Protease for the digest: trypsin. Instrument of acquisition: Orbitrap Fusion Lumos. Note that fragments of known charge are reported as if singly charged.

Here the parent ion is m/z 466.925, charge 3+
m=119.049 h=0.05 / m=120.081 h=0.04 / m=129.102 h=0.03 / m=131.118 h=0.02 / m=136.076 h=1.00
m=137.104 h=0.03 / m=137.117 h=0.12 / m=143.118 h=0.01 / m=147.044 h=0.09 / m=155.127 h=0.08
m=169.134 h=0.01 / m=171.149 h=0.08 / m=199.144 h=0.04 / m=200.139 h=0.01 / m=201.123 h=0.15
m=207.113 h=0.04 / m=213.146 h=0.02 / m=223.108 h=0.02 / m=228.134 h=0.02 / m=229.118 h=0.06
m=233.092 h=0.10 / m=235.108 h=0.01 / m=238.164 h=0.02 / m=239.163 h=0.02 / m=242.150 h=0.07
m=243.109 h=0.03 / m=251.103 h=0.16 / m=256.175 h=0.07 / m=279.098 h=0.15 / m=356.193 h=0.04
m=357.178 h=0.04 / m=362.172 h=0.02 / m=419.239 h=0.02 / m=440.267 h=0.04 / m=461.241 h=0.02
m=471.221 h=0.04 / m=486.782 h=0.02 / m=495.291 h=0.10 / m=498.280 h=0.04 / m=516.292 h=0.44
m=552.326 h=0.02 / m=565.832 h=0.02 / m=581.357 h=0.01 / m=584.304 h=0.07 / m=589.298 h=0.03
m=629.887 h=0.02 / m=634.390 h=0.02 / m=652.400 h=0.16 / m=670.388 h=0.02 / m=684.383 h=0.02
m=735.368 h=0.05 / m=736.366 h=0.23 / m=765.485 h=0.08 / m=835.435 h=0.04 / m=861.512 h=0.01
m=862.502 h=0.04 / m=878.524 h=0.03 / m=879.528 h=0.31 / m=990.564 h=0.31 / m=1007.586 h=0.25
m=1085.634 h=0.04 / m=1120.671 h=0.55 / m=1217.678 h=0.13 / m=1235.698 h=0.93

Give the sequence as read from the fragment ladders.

For precursor m/z 466.925 and charge 3+: neutral mass 1397.753 Da.

From a start of water plus a proton (19.018), the y ions read from the C-terminal end:
y1 155.127: +136.109 = K(+8.01)
y2 256.175: +101.048 = T
y3 419.239: +163.064 = Y
y4 516.292: +97.053 = P
y5 652.400: +136.108 = K(+8.01)
y6 765.485: +113.085 = L/I
y7 879.528: +114.043 = N
y8 1007.586: +128.058 = Q
y9 1120.671: +113.085 = L/I
y10 1235.698: +115.027 = D
Spacing between the final y ion and MH+: 163.06 = Y

Answer: the peptide is YDLQNLK[Label:13C(6)15N(2)]PYTK[Label:13C(6)15N(2)], with calculated mass 1397.753 Da. The masses do not tell L from I, so that choice is not read from the ladders.

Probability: 0.99
Labelled peaks:
- 155.127: y1
- 256.175: y2
- 419.239: y3
- 516.292: y4
- 652.400: y5
- 765.485: y6
- 879.528: y7
- 440.267: y7^2
- 1007.586: y8
- 1120.671: y9
- 1235.698: y10
- 279.098: b2
- 137.117: y1-18
- 238.164: y2-18
- 498.280: y4-18
- 634.390: y5-18
- 861.512: y7-18
- 862.502: y7-17
- 990.564: y8-17
- 495.291: y8-18^2
- 552.326: y9-17^2
- 1217.678: y10-18
- 251.103: a2
- 200.139: NL-28 internal
- 201.123: DL-28 internal
- 228.134: NL internal
- 229.118: DL internal
- 242.150: LQ internal
- 243.109: QN internal
- 356.193: LQN internal
- 357.178: DLQ internal
- 362.172: PYT internal
- 471.221: DLQN internal
- 136.076: imm. Y